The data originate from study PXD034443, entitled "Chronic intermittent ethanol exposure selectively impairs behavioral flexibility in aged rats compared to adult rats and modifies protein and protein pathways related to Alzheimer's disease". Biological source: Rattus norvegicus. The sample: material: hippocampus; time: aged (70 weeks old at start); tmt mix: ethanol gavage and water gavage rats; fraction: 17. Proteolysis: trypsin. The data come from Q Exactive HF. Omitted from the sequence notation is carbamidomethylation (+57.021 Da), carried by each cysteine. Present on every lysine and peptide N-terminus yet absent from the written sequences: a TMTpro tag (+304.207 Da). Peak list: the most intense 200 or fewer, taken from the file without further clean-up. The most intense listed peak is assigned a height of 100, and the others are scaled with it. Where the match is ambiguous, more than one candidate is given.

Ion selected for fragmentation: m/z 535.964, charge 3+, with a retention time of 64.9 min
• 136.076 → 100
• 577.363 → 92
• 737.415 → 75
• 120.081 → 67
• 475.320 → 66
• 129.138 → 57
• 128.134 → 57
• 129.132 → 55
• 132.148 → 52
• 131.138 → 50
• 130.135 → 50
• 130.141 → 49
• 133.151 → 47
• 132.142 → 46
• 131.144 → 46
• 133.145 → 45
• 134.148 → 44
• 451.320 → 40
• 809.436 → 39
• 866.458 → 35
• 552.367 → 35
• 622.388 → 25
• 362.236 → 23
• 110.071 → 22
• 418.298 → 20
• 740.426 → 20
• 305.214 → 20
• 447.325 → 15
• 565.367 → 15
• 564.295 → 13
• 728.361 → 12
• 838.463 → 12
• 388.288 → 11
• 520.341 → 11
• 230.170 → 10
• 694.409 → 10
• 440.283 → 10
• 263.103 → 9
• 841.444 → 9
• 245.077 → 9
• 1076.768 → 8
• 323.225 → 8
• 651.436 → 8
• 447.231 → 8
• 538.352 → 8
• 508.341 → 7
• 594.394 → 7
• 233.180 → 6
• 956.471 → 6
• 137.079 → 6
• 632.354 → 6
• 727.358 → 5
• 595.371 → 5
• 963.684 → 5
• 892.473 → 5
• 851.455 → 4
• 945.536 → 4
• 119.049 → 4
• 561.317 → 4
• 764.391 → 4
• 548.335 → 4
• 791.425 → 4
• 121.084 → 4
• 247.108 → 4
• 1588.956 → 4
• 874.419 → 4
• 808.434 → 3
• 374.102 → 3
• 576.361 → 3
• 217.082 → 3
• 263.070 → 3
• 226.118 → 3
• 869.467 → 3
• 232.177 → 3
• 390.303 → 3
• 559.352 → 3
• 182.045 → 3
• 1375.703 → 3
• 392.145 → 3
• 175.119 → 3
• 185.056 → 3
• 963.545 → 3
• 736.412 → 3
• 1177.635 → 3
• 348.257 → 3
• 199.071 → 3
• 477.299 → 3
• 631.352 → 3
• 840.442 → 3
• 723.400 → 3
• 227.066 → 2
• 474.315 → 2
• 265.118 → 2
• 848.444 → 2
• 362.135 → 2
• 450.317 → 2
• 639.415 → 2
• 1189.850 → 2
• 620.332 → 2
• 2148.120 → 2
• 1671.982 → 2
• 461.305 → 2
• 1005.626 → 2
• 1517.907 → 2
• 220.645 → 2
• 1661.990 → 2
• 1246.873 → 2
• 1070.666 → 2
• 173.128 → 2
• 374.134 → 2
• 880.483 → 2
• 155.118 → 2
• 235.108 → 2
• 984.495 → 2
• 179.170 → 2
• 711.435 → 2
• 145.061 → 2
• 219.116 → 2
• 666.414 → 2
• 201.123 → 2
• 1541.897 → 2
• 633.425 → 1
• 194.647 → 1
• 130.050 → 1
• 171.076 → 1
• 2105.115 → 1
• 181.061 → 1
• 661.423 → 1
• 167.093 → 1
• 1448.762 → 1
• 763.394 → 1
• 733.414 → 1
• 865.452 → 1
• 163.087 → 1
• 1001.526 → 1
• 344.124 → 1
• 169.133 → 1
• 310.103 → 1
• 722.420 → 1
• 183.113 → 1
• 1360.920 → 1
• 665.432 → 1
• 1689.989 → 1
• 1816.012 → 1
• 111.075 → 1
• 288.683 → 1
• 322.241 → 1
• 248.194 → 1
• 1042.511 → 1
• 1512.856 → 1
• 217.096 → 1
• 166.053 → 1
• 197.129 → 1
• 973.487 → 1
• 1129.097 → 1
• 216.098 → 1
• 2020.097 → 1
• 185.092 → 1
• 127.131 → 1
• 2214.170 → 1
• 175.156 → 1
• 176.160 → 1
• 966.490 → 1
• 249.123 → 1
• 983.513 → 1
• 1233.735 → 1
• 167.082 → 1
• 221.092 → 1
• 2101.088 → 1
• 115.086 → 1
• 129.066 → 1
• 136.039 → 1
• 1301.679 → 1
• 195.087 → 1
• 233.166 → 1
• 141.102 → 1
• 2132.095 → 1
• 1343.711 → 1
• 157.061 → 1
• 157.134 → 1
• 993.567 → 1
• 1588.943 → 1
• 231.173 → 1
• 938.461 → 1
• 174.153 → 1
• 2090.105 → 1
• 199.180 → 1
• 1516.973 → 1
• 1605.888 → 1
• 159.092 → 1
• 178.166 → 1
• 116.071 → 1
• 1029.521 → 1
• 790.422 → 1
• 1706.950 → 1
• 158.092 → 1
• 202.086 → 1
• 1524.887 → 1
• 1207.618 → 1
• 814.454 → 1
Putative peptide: unidentified
Observed mass: 1604.870 Da